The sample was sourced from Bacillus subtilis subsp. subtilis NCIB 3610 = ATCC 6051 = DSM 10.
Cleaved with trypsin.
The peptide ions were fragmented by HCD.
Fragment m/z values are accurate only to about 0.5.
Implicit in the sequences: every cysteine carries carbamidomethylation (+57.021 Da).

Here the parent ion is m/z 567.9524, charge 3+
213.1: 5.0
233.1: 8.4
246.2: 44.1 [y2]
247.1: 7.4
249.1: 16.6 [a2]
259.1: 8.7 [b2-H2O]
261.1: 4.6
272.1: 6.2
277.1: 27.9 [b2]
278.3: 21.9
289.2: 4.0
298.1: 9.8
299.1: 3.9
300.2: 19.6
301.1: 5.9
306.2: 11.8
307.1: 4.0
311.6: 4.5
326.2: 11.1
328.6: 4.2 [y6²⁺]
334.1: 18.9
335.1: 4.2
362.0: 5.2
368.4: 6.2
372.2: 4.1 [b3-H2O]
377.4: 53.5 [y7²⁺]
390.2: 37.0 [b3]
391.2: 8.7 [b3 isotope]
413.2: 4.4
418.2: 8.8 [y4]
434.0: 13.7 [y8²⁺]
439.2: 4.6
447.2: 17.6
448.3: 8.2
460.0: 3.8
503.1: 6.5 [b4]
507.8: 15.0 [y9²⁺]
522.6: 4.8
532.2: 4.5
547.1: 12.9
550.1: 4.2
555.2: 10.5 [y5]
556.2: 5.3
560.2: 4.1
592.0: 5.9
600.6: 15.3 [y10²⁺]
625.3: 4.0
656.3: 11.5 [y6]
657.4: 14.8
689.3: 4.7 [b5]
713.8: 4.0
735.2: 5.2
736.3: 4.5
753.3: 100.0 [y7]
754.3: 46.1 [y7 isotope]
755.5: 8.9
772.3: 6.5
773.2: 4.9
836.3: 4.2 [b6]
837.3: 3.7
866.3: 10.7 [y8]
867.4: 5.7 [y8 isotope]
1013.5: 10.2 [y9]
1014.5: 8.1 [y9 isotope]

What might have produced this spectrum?
M[+15.9949]EILWFIPTHGDAR
Assignment confidence: confident, 99%
Other possibilities: none

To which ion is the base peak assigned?
The annotation at m/z 753.3 is y7, which stands for the last 7 residues (PTHGDAR), charge 1+.

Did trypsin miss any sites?
No missed sites.

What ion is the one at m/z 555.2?
m/z 555.2 corresponds to y5, i.e. the last 5 residues (HGDAR), charge 1+.

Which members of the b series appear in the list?
b2, b3, b4, b5 and b6.